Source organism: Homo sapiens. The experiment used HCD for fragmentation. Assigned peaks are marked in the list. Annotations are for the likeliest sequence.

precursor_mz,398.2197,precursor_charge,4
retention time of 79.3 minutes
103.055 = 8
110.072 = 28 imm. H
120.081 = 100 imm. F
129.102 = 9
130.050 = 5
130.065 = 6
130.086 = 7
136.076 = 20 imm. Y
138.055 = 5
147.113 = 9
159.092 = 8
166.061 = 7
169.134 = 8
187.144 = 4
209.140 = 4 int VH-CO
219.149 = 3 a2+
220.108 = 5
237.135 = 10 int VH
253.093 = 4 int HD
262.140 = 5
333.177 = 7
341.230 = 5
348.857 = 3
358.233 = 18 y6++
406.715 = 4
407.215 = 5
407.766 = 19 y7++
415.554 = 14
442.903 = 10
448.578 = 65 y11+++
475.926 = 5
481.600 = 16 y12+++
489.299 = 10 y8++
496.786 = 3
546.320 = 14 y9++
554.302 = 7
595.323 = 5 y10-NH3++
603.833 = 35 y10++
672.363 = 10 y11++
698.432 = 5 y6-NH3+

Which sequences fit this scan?
FVHDNYVIRRTAV (99%)